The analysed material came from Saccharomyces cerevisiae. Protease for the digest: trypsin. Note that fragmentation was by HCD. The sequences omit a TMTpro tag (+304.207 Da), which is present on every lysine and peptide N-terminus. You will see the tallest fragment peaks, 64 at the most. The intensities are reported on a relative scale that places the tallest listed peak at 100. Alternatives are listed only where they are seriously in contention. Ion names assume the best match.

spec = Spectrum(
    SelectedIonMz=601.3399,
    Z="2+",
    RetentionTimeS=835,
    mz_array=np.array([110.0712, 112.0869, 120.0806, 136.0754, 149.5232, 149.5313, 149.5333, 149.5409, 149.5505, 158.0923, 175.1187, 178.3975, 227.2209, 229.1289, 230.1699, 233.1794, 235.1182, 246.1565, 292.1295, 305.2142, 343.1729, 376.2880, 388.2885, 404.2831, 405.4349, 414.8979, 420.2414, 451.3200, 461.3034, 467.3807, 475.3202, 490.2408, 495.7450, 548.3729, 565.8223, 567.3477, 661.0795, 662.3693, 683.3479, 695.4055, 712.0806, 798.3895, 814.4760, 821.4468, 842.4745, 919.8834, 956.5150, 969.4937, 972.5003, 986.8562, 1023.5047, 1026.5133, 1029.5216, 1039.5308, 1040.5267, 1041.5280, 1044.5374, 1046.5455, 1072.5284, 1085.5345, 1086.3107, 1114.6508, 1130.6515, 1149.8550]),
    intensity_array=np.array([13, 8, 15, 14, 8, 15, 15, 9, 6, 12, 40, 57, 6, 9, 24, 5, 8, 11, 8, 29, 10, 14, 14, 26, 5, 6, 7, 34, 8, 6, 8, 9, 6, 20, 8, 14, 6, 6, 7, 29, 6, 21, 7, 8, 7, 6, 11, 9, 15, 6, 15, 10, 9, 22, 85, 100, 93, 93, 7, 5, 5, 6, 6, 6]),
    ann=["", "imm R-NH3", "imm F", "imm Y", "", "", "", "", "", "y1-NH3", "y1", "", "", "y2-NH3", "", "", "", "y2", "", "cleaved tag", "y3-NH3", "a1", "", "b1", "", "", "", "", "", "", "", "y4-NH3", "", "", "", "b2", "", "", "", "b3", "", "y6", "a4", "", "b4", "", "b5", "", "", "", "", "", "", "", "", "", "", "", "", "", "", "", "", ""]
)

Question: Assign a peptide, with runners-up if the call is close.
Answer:
1) VYQFNAR [90%]

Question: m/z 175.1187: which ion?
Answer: The m/z 175.1187 peak is y1, meaning the last residue (R), charge 1+.

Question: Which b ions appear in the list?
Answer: b1, b2, b3, b4 and b5.

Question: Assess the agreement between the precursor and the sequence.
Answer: Calculation gives m/z 601.3361, hence an error of +6.4 ppm.

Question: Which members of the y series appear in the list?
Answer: y1, y2 and y6.